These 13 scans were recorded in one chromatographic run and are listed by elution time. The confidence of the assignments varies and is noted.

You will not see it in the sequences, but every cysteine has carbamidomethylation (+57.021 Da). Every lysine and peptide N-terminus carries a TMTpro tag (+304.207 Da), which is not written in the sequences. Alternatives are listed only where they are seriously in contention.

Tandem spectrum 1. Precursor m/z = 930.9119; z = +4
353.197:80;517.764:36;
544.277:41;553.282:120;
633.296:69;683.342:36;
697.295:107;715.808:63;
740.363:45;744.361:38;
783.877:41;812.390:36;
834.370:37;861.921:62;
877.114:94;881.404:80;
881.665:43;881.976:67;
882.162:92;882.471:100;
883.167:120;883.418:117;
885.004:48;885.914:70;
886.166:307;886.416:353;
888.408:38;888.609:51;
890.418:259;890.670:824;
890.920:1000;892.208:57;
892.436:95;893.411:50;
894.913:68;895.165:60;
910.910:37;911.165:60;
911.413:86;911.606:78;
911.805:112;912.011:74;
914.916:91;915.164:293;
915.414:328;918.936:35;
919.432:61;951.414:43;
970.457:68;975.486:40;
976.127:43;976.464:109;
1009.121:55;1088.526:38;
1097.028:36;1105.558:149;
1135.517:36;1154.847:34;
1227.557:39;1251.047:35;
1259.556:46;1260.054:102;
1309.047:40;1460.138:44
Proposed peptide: REDNNTAPYNSGVNLSSS(ph)SNFRNDSSSNM(ox)R, 45%; else REDNNTAPYNSGVNLS(ph)SSSNFRNDSSSNM(ox)R, 20%; else REDNNTAPYNSGVNLSS(ph)SSNFRNDSSSNM(ox)R, 20%
Ion assignments under the best match: 697.30 is y6; 715.81 is y12^2+; 353.20 is b3^2+; 517.76 is b6^2+; 1105.56 is b7; 553.28 is b7^2+; 683.34 is b9^2+; 740.36 is b10^2+; 783.88 is b11^2+; 812.39 is b12^2+; 861.92 is b13^2+; 918.94 is b14^2+; 975.49 is b15^2+; 633.30 is y6-CH4SO; 1259.56 is y23-H3PO4^2+; 1088.53 is b7-NH3; 544.28 is b7-H2O^2+; 1097.03 is b18-H3PO4^2+; 914.92 is p-CH4SO^4+; 915.16 is p-CH4SO^4+ iso1; 915.41 is p-CH4SO^4+ iso2; 919.43 is b14^2+ iso1; 1260.05 is y23-H3PO4^2+ iso1

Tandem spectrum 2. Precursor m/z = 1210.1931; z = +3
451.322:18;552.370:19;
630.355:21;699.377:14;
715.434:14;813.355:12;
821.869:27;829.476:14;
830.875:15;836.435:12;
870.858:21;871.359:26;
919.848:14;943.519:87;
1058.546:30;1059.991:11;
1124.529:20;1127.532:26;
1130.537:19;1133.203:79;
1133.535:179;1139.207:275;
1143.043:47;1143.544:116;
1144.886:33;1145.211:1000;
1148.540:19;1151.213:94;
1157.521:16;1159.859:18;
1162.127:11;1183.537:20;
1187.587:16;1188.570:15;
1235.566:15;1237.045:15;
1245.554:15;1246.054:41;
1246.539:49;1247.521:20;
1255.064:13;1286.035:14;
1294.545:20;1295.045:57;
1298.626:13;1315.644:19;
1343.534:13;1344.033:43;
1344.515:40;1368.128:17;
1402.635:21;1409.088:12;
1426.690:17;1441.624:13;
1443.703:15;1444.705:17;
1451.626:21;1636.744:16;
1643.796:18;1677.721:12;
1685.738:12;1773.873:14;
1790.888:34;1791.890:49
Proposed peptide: STHS(ph)HQS(ph)DHQNDFSLQQEDNNYTK, 90%
Calculated monoisotopic mass: 3627.5550 Da; Explained intensity: 25%; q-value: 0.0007
Ion assignments: 451.32 is y1; 552.37 is y2; 715.43 is y3; 829.48 is y4; 943.52 is y5; 1058.55 is y6; 1187.59 is y7; 1315.64 is y8; 1443.70 is y9; 1790.89 is y12; 1143.04 is y16^2+; 630.36 is b3; 919.85 is b12^2+; 1343.53 is b19^2+; 1298.63 is y8-NH3; 1426.69 is y9-NH3; 1773.87 is y12-NH3; 699.38 is b4-H3PO4; 836.44 is b5-H3PO4; 870.86 is b12-H3PO4^2+; 1237.05 is b18-H3PO4^2+; 1294.55 is b19-H3PO4^2+; 871.36 is b12-H3PO4^2+ iso1; 1143.54 is y16^2+ iso1; 1295.05 is b19-H3PO4^2+ iso1; 1444.71 is y9 iso1; 1791.89 is y12 iso1

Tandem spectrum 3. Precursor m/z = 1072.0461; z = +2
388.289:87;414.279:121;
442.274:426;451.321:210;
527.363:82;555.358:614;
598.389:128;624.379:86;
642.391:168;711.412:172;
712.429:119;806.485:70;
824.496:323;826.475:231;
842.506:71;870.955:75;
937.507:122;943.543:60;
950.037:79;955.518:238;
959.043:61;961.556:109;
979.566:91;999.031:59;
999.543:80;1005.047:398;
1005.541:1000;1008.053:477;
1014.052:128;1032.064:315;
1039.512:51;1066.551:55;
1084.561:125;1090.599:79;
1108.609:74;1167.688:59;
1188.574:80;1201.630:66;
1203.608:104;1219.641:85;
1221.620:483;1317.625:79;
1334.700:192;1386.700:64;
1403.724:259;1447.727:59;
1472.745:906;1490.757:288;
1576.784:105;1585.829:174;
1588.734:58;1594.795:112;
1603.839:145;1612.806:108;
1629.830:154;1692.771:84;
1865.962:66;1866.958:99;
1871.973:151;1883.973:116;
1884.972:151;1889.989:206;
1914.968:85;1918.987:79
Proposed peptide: HISS(ph)IHEENNFK, 99%
Calculated monoisotopic mass: 2142.0756 Da; Explained intensity: 49%; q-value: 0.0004
Ion assignments: 451.32 is y1; 598.39 is y2; 712.43 is y3; 826.48 is y4; 955.52 is y5; 1084.56 is y6; 1221.62 is y7; 1334.70 is y8; 1588.73 is y10; 442.27 is b1; 555.36 is b2; 642.39 is b3; 1188.57 is b7; 1317.63 is b8; 1692.77 is b11; 937.51 is y5-H2O; 1066.55 is y6-H2O; 1203.61 is y7-H2O; 1403.72 is y9-H3PO4; 1490.76 is y10-H3PO4; 1603.84 is y11-H3PO4; 624.38 is b3-H2O; 711.41 is b4-H3PO4; 824.50 is b5-H3PO4; 961.56 is b6-H3PO4; 1090.60 is b7-H3PO4; 1219.64 is b8-H3PO4; 1447.73 is b10-H3PO4; 1594.80 is b11-H3PO4; 414.28 is a1; 527.36 is a2

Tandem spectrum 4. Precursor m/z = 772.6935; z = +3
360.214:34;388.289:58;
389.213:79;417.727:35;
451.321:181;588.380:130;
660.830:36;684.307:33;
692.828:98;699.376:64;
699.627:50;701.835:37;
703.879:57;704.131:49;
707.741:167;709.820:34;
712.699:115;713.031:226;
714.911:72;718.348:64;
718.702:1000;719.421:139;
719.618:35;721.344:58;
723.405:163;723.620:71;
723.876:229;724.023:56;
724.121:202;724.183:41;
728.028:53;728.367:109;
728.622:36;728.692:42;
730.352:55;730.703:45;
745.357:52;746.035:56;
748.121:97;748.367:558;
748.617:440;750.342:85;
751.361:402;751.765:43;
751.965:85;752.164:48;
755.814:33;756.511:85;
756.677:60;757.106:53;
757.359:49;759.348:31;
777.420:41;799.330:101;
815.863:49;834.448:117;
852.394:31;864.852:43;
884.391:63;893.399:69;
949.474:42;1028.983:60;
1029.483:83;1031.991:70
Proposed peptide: NRSDS(ph)M(ox)YLDDMHK, 98%
Calculated monoisotopic mass: 2315.0573 Da; Explained intensity: 25%
Ion assignments: 451.32 is y1; 588.38 is y2; 719.42 is y3; 360.21 is y3^2+; 834.45 is y4; 417.73 is y4^2+; 949.47 is y5; 777.42 is b4; 389.21 is b4^2+; 684.31 is b8^2+; 799.33 is b10^2+; 864.85 is b11^2+; 721.34 is y9-H3PO4^2+; 692.83 is b9-H3PO4^2+; 750.34 is b10-H3PO4^2+; 815.86 is b11-H3PO4^2+; 884.39 is b12-H3PO4^2+; 751.36 is p-CH4SO^3+

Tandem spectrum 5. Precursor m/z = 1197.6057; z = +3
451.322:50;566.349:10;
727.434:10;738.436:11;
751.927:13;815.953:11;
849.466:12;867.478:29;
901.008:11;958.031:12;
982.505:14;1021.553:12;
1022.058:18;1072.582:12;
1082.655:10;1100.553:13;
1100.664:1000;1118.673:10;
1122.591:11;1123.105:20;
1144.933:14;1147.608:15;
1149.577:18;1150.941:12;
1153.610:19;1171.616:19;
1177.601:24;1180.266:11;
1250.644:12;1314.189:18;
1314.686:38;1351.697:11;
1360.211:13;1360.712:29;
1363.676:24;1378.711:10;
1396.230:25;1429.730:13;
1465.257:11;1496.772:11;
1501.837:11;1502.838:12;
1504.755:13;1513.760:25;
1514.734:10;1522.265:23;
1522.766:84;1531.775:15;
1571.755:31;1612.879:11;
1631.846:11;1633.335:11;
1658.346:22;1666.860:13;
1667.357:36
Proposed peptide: GASTTAGS(ph)TTGATTGANAVQSKDETADK, 20%; else GAS(ph)TTAGSTTGATTGANAVQSKDETADK, 15%; else GASTT(ph)AGSTTGATTGANAVQSKDETADK, 15%; else GASTTAGST(ph)TGATTGANAVQSKDETADK, 10%
Ion assignments under the best match: 451.32 is y1; 566.35 is y2; 738.44 is y4; 867.48 is y5; 982.51 is y6; 1501.84 is y8; 1021.55 is y14^2+; 849.47 is y5-H2O; 1612.88 is y9-NH3; 1022.06 is y14^2+ iso1; 1502.84 is y8 iso1

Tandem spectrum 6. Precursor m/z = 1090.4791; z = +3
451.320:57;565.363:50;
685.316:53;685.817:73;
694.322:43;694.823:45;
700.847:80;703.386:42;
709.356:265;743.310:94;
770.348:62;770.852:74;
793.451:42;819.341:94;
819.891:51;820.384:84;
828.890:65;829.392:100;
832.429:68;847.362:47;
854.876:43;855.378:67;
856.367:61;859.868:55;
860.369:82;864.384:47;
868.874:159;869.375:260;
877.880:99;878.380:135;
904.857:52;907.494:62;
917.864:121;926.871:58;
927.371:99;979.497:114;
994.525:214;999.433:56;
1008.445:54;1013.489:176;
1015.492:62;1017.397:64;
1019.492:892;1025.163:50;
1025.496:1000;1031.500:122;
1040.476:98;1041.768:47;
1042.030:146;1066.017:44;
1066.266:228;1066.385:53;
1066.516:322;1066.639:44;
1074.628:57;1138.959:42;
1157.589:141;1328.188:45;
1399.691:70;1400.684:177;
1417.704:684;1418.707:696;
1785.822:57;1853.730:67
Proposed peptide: NFHEFSS(ph)HDS(ph)TVPYYSNNNNK, 45%; else NFHEFS(ph)SHDS(ph)TVPYYSNNNNK, 25%; else NFHEFSS(ph)HDST(ph)VPYYSNNNNK, 15%; else NFHEFS(ph)SHDST(ph)VPYYSNNNNK, 10%
Ion assignments under the best match: 451.32 is y1; 565.36 is y2; 793.45 is y4; 907.49 is y5; 994.53 is y6; 1157.59 is y7; 1417.70 is y9; 709.36 is y9^2+; 703.39 is b3; 832.43 is b4; 979.50 is b5; 743.31 is b9^2+; 926.87 is b12^2+; 1399.69 is y9-H2O; 1400.68 is y9-NH3; 700.85 is y9-NH3^2+; 694.32 is b9-H3PO4^2+; 877.88 is b12-H3PO4^2+; 917.86 is b12-H2O^2+; 694.82 is b9-H3PO4^2+ iso1; 878.38 is b12-H3PO4^2+ iso1; 927.37 is b12^2+ iso1; 1418.71 is y9 iso1

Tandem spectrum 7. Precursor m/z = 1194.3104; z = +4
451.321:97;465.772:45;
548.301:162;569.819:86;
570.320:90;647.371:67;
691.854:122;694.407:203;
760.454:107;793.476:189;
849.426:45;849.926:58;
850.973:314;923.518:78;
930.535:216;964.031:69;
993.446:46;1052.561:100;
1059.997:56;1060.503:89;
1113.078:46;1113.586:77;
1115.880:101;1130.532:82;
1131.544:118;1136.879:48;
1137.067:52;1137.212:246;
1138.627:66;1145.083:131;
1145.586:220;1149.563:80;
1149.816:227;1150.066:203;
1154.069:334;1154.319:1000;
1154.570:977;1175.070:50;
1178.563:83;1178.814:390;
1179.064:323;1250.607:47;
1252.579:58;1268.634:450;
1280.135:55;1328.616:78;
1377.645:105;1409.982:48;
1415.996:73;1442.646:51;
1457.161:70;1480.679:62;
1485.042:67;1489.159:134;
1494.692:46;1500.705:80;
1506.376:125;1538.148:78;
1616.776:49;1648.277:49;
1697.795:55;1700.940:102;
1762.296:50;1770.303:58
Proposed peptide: QDVLYETDKPQTM(ox)DEAS(ph)YEETVDEDAHHVNEK, 85%; else QDVLYETDKPQT(ph)M(ox)DEASYEETVDEDAHHVNEK, 5%; else QDVLYETDKPQTM(ox)DEASY(ph)EETVDEDAHHVNEK, 5%
Calculated monoisotopic mass: 4773.2099 Da; Explained intensity: 35%; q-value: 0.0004
Ion assignments under the best match: 451.32 is y1; 694.41 is y3; 793.48 is y4; 930.54 is y5; 465.77 is y5^2+; 1138.63 is y7; 569.82 is y7^2+; 691.85 is y9^2+; 849.43 is y12^2+; 1060.00 is y15^2+; 548.30 is b2; 647.37 is b3; 760.45 is b4; 923.52 is b5; 1052.56 is b6; 1268.63 is b8; 1700.94 is b9; 850.97 is b9^2+; 1145.08 is b14^2+; 1328.62 is b17^2+; 570.32 is y7^2+ iso1; 849.93 is y12^2+ iso1; 1060.50 is y15^2+ iso1; 1145.59 is b14^2+ iso1

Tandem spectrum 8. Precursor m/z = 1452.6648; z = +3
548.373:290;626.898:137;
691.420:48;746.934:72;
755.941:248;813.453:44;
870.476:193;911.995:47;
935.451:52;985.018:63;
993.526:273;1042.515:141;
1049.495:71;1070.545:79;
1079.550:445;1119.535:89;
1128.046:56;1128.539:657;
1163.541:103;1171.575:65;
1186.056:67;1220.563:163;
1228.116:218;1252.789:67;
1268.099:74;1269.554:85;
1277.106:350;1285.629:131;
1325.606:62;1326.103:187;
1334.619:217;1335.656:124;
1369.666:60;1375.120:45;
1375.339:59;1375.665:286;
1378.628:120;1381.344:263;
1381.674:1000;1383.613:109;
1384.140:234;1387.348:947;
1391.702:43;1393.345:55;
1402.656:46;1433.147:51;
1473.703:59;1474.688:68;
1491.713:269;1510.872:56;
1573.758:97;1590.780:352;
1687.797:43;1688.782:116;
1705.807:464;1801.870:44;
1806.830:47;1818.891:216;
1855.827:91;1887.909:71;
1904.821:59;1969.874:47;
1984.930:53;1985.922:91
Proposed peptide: NSSNNNNNNTIVDIS(ph)DGDYT(ph)NDEEGTNKPK, 99%
Calculated monoisotopic mass: 4354.9686 Da; Explained intensity: 60%; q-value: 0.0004
Ion assignments: 548.37 is y2; 1252.79 is y6; 626.90 is y6^2+; 691.42 is y7^2+; 1510.87 is y8; 755.94 is y8^2+; 813.45 is y9^2+; 870.48 is y10^2+; 1042.52 is y12^2+; 1128.54 is y14^2+; 1186.06 is y15^2+; 1269.55 is y16^2+; 1326.10 is y17^2+; 1383.61 is y18^2+; 1433.15 is y19^2+; 935.45 is b6; 1049.50 is b7; 1163.54 is b8; 1378.63 is b10; 1491.71 is b11; 1590.78 is b12; 1705.81 is b13; 1818.89 is b14; 1904.82 is b28^2+; 746.93 is y8-H2O^2+; 912.00 is y11-H3PO4^2+; 993.53 is y12-H3PO4^2+; 1079.55 is y14-H3PO4^2+; 1119.54 is y14-H2O^2+; 1220.56 is y16-H3PO4^2+; 1277.11 is y17-H3PO4^2+; 1334.62 is y18-H3PO4^2+; 1473.70 is b11-H2O; 1474.69 is b11-NH3; 1573.76 is b12-NH3; 1687.80 is b13-H2O; 1688.78 is b13-NH3; 1801.87 is b14-NH3; 1887.91 is b15-H3PO4; 1855.83 is b28-H3PO4^2+

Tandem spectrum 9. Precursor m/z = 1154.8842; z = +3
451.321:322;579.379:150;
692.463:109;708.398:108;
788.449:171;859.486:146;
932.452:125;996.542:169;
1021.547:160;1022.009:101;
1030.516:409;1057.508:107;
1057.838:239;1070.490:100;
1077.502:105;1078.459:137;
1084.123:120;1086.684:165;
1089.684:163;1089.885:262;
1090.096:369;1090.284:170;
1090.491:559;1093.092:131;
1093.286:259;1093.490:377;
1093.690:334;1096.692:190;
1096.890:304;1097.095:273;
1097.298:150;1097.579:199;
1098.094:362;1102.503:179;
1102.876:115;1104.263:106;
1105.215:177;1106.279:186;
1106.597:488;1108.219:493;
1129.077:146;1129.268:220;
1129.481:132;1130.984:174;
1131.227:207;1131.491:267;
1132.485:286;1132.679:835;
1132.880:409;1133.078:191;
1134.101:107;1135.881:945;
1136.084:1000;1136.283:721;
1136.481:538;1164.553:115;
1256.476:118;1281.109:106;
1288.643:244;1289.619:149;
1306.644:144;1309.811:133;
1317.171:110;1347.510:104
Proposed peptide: SNTSDVLSS(ph)EPVNQGFYEQHASSYK, 40%; else SNTSDVLS(ph)SEPVNQGFYEQHASSYK, 30%; else SNTSDVLSSEPVNQGFY(ph)EQHASSYK, 15%
Ion assignments under the best match: 451.32 is y1; 788.45 is y4; 859.49 is y5; 996.54 is y6; 1021.55 is b7; 1106.60 is y7-H2O; 1306.64 is b10-H3PO4

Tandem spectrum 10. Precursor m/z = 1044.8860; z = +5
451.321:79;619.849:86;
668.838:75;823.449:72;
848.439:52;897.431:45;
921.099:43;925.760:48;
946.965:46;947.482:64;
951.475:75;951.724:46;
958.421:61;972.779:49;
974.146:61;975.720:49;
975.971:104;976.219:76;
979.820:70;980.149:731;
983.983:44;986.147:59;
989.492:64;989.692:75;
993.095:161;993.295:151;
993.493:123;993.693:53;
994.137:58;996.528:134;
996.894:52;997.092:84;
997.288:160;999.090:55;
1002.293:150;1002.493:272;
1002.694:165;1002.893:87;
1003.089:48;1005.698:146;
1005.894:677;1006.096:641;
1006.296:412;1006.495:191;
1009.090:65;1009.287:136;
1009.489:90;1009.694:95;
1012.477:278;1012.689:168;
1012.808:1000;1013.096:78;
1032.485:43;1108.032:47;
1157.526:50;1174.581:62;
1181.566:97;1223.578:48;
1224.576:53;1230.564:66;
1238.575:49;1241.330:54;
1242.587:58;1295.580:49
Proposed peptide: KSETS(ph)DINDDLINVDM(ox)HEFSNNEKDESS(ph)DENEK, 15%; else KS(ph)ETSDINDDLINVDM(ox)HEFSNNEKDESS(ph)DENEK, 15%; else KSETS(ph)DINDDLINVDM(ox)HEFSNNEKDES(ph)SDENEK, 15%; else KS(ph)ETSDINDDLINVDM(ox)HEFSNNEKDES(ph)SDENEK, 15%
Ion assignments under the best match: 451.32 is y1; 823.45 is y4; 1230.56 is y15^2+; 958.42 is y18^3+; 1295.58 is y27^3+; 668.84 is b6^2+; 897.43 is b10^2+; 1174.58 is b15^2+; 921.10 is b18^3+; 1223.58 is y8-H3PO4; 1108.03 is y14-H3PO4^2+; 1181.57 is y15-H3PO4^2+; 619.85 is b6-H3PO4^2+; 848.44 is b10-H3PO4^2+; 1224.58 is y8-H3PO4 iso1

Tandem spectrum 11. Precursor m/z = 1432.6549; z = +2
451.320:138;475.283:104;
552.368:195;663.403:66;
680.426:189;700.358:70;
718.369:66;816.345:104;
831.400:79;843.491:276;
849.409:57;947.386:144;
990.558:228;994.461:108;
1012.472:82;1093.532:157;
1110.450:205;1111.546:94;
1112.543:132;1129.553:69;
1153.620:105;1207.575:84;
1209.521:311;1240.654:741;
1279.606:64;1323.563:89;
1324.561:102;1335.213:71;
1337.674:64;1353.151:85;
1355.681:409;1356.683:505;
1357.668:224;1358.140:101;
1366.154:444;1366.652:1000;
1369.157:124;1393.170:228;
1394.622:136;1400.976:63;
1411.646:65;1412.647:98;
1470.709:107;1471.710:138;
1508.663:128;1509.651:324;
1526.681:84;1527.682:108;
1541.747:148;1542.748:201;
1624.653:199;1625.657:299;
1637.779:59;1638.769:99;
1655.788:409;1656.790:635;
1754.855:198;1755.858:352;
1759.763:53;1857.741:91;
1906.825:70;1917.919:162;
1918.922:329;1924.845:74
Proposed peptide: ST(ph)NEMYVNADDSYFYQTK, 60%; else S(ph)TNEMYVNADDSYFYQTK, 40%
Ion assignments under the best match: 451.32 is y1; 552.37 is y2; 680.43 is y3; 843.49 is y4; 990.56 is y5; 1153.62 is y6; 1240.65 is y7; 1355.68 is y8; 1470.71 is y9; 1541.75 is y10; 1655.79 is y11; 1754.86 is y12; 1917.92 is y13; 816.35 is b4; 947.39 is b5; 1110.45 is b6; 1209.52 is b7; 1323.56 is b8; 1624.65 is b11; 663.40 is y3-NH3; 1337.67 is y8-H2O; 1637.78 is y11-H2O; 1638.77 is y11-NH3; 475.28 is b2-H3PO4; 718.37 is b4-H3PO4; 849.41 is b5-H3PO4; 1012.47 is b6-H3PO4; 1111.55 is b7-H3PO4; 1411.65 is b10-H3PO4; 1526.68 is b11-H3PO4; 1324.56 is b8 iso1; 1356.68 is y8 iso1; 1412.65 is b10-H3PO4 iso1; 1471.71 is y9 iso1; 1527.68 is b11-H3PO4 iso1; 1542.75 is y10 iso1; 1625.66 is b11 iso1; 1656.79 is y11 iso1; 1755.86 is y12 iso1; 1918.92 is y13 iso1

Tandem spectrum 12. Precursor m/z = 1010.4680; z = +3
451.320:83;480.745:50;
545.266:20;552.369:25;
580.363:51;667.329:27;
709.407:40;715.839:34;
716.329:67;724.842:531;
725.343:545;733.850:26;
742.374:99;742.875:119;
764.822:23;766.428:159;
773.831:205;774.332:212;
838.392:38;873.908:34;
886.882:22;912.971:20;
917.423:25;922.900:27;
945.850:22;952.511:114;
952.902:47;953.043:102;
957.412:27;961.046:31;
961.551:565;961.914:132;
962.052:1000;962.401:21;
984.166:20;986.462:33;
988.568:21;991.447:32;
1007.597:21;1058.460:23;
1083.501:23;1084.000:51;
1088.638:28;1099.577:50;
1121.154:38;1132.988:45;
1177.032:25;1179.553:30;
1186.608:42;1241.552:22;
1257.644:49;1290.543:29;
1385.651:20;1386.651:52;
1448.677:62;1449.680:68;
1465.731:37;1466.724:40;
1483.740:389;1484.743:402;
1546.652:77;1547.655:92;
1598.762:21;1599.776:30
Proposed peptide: S(ph)NSRNDEMLDPEASFWGEEK, 50%; else SNS(ph)RNDEMLDPEASFWGEEK, 45%
Ion assignments under the best match: 451.32 is y1; 580.36 is y2; 709.41 is y3; 766.43 is y4; 952.51 is y5; 1099.58 is y6; 1186.61 is y7; 1257.64 is y8; 1483.74 is y10; 742.37 is y10^2+; 1598.76 is y11; 986.46 is y14^2+; 1058.46 is b6; 1546.65 is b10; 773.83 is b10^2+; 886.88 is b12^2+; 1465.73 is y10-H2O; 1466.72 is y10-NH3; 480.75 is b6-H3PO4^2+; 545.27 is b7-H3PO4^2+; 667.33 is b9-H3PO4^2+; 1448.68 is b10-H3PO4; 724.84 is b10-H3PO4^2+; 764.82 is b10-H2O^2+; 1083.50 is b16-H3PO4^2+; 725.34 is b10-H3PO4^2+ iso1; 742.88 is y10^2+ iso1; 774.33 is b10^2+ iso1; 1084.00 is b16-H3PO4^2+ iso1; 1449.68 is b10-H3PO4 iso1; 1484.74 is y10 iso1; 1547.66 is b10 iso1; 1599.78 is y11 iso1

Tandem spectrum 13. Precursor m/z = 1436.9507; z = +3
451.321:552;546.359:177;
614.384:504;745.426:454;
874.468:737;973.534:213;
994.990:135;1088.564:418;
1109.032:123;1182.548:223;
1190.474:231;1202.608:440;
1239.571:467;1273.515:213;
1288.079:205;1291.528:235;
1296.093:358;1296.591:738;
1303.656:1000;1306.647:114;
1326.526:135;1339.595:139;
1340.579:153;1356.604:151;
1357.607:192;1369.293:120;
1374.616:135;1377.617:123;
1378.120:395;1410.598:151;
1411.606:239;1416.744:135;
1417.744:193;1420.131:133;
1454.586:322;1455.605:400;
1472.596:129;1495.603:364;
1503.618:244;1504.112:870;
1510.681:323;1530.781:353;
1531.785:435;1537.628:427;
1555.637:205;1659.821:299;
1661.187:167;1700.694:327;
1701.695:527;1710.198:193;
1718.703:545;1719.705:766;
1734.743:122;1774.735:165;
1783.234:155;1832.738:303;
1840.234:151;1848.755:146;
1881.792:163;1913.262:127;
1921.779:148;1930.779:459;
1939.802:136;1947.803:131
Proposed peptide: QICS(ph)DSDTYTYNNM(ox)NNNDVENITNDVEMYK, 65%; else QICSDS(ph)DTYTYNNM(ox)NNNDVENITNDVEMYK, 35%
Ion assignments under the best match: 451.32 is y1; 614.38 is y2; 745.43 is y3; 874.47 is y4; 973.53 is y5; 1088.56 is y6; 1202.61 is y7; 1303.66 is y8; 1416.74 is y9; 1530.78 is y10; 1659.82 is y11; 1296.09 is y19^2+; 1377.62 is y20^2+; 546.36 is b2; 1190.47 is b7; 1291.53 is b8; 1454.59 is b9; 1555.64 is b10; 1718.70 is b11; 1832.74 is b12; 1273.52 is b8-H2O; 1356.60 is b9-H3PO4; 1537.63 is b10-H2O; 1700.69 is b11-H2O; 1296.59 is y19^2+ iso1; 1357.61 is b9-H3PO4 iso1; 1417.74 is y9 iso1; 1531.79 is y10 iso1; 1701.70 is b11-H2O iso1; 1719.71 is b11 iso1

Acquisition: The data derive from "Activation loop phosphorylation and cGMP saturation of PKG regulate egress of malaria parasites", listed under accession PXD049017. Sample organism: Plasmodium falciparum 3D7. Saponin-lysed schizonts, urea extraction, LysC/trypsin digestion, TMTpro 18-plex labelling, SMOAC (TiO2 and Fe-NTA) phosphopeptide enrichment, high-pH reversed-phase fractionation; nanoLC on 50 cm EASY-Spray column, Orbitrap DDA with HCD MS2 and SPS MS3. Sample conditions: strain: 3D7; material: schizonts; treatment: compound 2 for 2 h then washout for 15 min; extract: phosphopeptides (SMOAC TiO2 and Fe-NTA), high pH reversed-phase fraction; tmt mix: PKG-GFP control, pkg T695A and pkg T695E lines (rapamycin treated), 3 biological x 2 technical replicates; fraction: 4. Enzyme used for proteolysis: trypsin. Acquired on Orbitrap Eclipse with CID.